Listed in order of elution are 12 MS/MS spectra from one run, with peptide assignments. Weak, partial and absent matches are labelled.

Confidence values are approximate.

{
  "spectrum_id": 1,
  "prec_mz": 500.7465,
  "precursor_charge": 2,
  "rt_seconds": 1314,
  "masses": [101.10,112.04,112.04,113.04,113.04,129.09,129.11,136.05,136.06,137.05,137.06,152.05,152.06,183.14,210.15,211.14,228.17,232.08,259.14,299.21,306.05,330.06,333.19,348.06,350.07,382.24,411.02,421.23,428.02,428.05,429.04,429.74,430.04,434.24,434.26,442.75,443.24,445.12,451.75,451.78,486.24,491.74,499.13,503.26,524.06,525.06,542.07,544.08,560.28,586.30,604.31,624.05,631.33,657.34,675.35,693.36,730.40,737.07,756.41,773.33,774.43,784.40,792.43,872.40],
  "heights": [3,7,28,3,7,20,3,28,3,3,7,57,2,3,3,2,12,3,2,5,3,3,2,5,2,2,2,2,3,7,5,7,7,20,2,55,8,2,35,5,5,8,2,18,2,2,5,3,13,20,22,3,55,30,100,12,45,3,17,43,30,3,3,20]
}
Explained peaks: 228.17 b_2+, 259.14 y_2-NH3+, 299.21 b_3+, 333.19 y_3+, 382.24 b_4-H2O+, 434.24 y_4+, 451.75 precursor-H3PO4++, 491.74 precursor-H2O++, 503.26 y_5-H3PO4+, 604.31 y_6-H3PO4+, 675.35 y_7-H3PO4+, 872.40 y_8+
Sequence: KVATS(+79.97)TGTR
Confidence: 0.75
Next best: KVAT(+79.97)STGTR (confidence 0.20)

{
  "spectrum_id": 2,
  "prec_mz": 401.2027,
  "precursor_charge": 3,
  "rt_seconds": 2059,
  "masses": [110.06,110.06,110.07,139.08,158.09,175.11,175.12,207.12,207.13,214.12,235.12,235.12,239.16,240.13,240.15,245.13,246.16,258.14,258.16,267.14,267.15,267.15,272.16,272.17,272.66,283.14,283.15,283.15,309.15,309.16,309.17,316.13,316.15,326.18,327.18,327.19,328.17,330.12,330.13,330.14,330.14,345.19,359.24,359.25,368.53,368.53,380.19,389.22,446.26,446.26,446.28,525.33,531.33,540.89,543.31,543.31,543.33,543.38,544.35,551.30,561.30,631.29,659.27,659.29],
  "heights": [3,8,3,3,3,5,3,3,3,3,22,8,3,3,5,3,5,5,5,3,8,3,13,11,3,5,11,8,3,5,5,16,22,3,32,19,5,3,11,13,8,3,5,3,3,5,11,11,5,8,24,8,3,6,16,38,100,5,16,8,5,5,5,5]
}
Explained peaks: 175.12 y_1+, 240.15 b_2-H2O+, 246.16 y_2+, 258.16 b_2+, 272.17 y_5++, 327.18 b_3-H3PO4+, 330.14 b_5++, 359.24 y_3+, 368.53 precursor-H3PO4+++, 389.22 y_7++, 446.28 y_4+, 543.33 y_5+, 561.30 b_5-H3PO4+, 659.27 b_5+
Sequence: RTS(+79.97)PHPSIAR
Confidence: 0.95

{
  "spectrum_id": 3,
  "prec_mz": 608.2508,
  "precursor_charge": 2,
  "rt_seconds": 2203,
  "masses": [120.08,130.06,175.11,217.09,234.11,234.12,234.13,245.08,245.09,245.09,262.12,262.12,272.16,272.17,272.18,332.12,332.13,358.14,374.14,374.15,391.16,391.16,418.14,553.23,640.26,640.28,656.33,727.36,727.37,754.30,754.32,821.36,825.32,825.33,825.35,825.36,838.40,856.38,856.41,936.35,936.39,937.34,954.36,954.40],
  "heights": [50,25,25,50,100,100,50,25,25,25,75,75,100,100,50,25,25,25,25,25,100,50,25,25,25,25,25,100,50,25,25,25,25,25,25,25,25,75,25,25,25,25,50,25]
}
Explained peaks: 234.12 a_2+, 245.09 b_2-NH3+, 262.12 b_2+, 272.17 y_2+, 374.14 b_3-NH3+, 391.16 b_3+, 640.26 y_5+, 727.36 y_7-H3PO4+, 754.30 y_6+, 825.33 y_7+, 856.38 y_8-H3PO4+, 936.35 y_8-H2O+, 937.34 y_8-NH3+, 954.36 y_8+
Sequence: NFEANSNS(+79.97)PR
Confidence: 0.90
Next best: NFEANS(+79.97)NSPR (confidence 0.10)

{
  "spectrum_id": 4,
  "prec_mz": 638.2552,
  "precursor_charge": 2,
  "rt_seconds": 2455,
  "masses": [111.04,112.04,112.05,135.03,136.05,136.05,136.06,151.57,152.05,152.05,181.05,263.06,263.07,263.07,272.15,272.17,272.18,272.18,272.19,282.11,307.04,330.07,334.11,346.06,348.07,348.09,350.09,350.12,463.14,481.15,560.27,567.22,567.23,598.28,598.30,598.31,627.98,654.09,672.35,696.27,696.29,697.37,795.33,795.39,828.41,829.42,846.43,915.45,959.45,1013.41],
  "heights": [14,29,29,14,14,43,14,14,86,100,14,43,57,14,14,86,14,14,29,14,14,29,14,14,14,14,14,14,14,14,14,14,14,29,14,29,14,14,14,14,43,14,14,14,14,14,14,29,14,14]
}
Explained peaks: 263.07 b_2+, 272.18 y_2+, 481.15 b_4+, 567.22 y_5+, 598.30 y_6-H3PO4+, 696.27 y_6+, 697.37 y_7-H3PO4+, 795.33 y_7+, 828.41 y_8-H3PO4+, 915.45 y_9-H3PO4+, 1013.41 y_9+
Sequence: M(+15.99)DSMVEGGT(+79.97)PR
Confidence: 0.98

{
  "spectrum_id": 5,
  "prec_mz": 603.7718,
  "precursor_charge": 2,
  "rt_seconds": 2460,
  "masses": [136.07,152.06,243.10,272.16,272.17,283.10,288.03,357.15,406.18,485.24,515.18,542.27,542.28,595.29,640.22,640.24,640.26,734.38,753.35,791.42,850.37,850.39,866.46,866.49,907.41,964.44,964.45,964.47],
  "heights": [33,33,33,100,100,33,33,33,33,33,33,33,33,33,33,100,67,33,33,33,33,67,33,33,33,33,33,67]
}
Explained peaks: 272.17 y_2+, 283.10 b_4-NH3+, 357.15 b_5+, 485.24 y_5-H3PO4+, 542.27 y_6-H3PO4+, 640.24 y_6+, 850.39 y_8+, 866.46 y_10-H3PO4+, 907.41 y_9+, 964.44 y_10+
Sequence: GGQGGPLGGSS(+79.97)PR
Confidence: 0.95
Next best: GGQGGPLGGS(+79.97)SPR (confidence 0.05)

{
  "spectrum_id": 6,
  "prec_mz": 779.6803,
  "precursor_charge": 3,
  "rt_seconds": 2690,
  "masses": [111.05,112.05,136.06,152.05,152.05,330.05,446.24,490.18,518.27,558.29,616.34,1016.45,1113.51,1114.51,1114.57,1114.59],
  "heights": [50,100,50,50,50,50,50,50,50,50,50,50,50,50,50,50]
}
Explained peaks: 446.24 y_4+, 616.34 y_6+, 1113.51 y_12+, 1114.51 y_12+ M+1
Sequence: QASAPVEESASS(+79.97)PGGNGDVASPSR
Confidence: 0.35
Next best: QAS(+79.97)APVEESASSPGGNGDVASPSR (confidence 0.10); QASAPVEES(+79.97)ASSPGGNGDVASPSR (confidence 0.05); QASAPVEESAS(+79.97)SPGGNGDVASPSR (confidence 0.05)

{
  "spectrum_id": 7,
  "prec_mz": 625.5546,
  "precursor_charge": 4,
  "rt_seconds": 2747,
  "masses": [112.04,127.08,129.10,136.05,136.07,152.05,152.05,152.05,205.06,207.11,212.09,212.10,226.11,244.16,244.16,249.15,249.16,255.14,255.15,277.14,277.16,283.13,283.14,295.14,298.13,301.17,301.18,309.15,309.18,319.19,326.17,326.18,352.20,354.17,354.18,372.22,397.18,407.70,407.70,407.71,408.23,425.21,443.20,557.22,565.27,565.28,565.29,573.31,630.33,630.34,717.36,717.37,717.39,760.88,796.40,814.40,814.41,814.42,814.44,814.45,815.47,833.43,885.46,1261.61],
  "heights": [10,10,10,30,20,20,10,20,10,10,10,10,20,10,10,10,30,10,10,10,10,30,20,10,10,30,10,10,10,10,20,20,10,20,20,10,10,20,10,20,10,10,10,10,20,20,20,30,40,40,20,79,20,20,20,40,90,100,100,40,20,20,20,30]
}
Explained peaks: 244.16 y_2+, 249.16 a_2+, 277.16 b_2+, 283.14 PGGA internal, 301.18 y_3+, 354.18 PGAGA internal, 372.22 y_4+, 407.71 y_10++, 630.33 y_8+, 717.36 y_9+, 760.88 y_20++, 796.40 y_10-H2O+, 814.40 b_10-H2O+, 814.41 y_10+
Sequence: LYQGGAGAGGM(+15.99)PGGAPGAGAAPSGGSGAGPK
Confidence: 0.90

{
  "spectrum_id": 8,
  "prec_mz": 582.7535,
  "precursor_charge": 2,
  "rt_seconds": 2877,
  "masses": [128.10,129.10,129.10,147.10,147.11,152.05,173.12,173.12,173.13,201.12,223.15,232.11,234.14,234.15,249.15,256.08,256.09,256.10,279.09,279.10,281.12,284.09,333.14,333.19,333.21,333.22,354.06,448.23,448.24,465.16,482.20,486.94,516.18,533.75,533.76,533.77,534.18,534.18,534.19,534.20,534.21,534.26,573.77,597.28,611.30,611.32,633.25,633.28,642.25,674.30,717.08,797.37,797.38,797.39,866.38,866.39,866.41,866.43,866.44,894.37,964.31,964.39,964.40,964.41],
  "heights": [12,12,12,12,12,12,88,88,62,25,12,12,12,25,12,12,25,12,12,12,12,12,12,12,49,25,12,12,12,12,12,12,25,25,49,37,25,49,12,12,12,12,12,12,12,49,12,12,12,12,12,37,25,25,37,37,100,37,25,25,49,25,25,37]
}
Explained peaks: 147.11 y_1+, 173.13 a_2+, 234.15 y_2+, 333.21 y_3+, 448.24 y_4+, 533.75 precursor-H3PO4++, 611.30 y_5+, 797.37 y_7+, 866.39 y_8-H3PO4+
Sequence: SIS(+79.97)GEYDVSK
Confidence: 0.80
Next best: S(+79.97)ISGEYDVSK (confidence 0.15)

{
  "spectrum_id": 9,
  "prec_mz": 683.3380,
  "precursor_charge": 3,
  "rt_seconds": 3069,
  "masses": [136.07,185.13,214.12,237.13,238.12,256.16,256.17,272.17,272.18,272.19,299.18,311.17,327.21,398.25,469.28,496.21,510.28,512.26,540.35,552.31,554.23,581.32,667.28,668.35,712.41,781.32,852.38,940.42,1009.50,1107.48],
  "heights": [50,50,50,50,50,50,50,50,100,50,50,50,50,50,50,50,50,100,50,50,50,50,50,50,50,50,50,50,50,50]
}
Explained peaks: 185.13 b_2+, 214.12 AAA internal, 256.17 b_3+, 272.17 y_2+, 327.21 b_4+, 398.25 b_5+, 469.28 b_6+, 512.26 y_6-H3PO4+, 554.23 y_13++, 712.41 b_9+, 781.32 y_9+, 852.38 y_21-H2O++, 1009.50 y_13-H3PO4+, 1107.48 y_13+
Sequence: ALAAAAATAASAPASAGGGGGGS(+79.97)PR
Confidence: 0.85

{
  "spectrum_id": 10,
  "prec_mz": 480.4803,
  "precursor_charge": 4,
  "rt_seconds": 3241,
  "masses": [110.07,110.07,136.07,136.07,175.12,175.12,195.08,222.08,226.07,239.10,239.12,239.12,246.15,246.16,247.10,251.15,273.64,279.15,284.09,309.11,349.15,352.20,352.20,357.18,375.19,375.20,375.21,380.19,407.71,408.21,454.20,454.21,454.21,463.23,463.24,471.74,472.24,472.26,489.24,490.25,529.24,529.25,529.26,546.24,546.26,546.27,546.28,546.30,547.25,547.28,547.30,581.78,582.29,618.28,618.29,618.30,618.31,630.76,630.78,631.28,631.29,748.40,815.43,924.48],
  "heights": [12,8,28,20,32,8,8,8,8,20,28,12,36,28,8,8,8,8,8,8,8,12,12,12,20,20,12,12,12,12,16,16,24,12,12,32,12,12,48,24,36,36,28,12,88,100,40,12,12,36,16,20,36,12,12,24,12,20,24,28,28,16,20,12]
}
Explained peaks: 110.07 imm. H, 136.07 imm. Y, 175.12 y_1+, 239.12 b_2+, 246.15 y_2+, 273.64 y_5++, 349.15 QYG internal, 352.20 b_3+, 375.20 y_3+, 407.71 b_7-H3PO4++, 408.21 b_7-H3PO4++ M+1, 463.23 b_4-H2O+, 471.74 b_8-H3PO4++, 489.24 y_4+, 529.24 y_5-NH3+, 546.27 y_5+, 581.78 b_10-H3PO4++, 618.30 b_5+, 630.78 b_10++, 631.28 b_10++ M+1
Sequence: THIEHIT(+79.97)QYGIGNEAR
Confidence: 0.95

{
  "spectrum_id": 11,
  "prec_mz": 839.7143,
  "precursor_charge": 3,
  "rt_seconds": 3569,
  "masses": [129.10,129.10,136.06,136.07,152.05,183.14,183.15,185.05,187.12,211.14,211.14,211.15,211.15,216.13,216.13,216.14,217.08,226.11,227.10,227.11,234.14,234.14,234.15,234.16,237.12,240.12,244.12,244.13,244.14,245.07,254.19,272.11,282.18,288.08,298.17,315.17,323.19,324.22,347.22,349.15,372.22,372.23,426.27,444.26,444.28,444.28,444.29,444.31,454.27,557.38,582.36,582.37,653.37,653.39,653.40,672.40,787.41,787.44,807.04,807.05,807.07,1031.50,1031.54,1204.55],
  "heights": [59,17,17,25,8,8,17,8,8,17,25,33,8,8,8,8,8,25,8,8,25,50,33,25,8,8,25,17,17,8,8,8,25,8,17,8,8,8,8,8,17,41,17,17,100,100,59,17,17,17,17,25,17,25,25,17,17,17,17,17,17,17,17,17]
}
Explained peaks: 129.10 y_1-H2O+, 216.13 a_2+, 227.11 b_2-NH3+, 234.14 y_2+, 244.13 b_2+, 282.18 PLA internal, 288.08 DDG internal, 324.22 LPL internal, 347.22 y_3+, 372.22 b_3+, 426.27 y_4-H2O+, 444.28 y_4+, 454.27 DKPL internal, 582.36 b_5+, 653.40 b_6+, 672.40 y_6+, 787.41 y_7+, 807.04 precursor-H3PO4+++, 1031.50 y_9+
Sequence: KDKPLATYS(+79.97)DDGDDEDDLPLSK
Confidence: 0.50
Next best: KDKPLAT(+79.97)YSDDGDDEDDLPLSK (confidence 0.25); KDKPLATY(+79.97)SDDGDDEDDLPLSK (confidence 0.15)

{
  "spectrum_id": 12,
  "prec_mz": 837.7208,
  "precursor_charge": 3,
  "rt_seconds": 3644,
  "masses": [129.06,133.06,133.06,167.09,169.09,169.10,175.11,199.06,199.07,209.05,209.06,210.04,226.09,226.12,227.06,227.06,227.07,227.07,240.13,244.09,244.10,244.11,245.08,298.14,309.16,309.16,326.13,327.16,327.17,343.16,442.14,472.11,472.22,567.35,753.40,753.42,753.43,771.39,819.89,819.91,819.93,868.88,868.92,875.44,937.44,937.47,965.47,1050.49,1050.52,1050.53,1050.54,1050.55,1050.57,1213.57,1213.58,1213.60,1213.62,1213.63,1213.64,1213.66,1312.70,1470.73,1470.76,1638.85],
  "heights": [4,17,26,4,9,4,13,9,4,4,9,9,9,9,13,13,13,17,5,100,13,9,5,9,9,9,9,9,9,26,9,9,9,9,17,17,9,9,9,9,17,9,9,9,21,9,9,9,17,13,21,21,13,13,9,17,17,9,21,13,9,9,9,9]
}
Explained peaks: 226.09 b_2-H2O+, 226.12 PAG internal, 227.07 b_2-NH3+, 244.09 b_2+, 326.13 b_3-NH3+, 343.16 b_3+, 753.40 y_7+, 771.39 y_15-H3PO4++, 819.91 y_16-H3PO4++, 868.92 y_16++, 937.44 y_9-H3PO4+, 1050.53 y_10-H3PO4+, 1213.60 y_11-H3PO4+, 1470.73 y_14-H3PO4+, 1638.85 y_16-H3PO4+
Sequence: DQVESSEPAGTVYLS(+79.97)DGEGHVVR
Confidence: 0.90

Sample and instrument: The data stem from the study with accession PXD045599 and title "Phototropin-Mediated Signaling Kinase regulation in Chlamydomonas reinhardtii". The specimen is from Chlamydomonas reinhardtii. Phosphoproteomics of Chlamydomonas reinhardtii wild type and phototropin mutant cells to find kinases in the phototropin signaling pathway. Cells were dark acclimated and then exposed to blue light. Digestion: trypsin. MS used: TripleTOF 5600.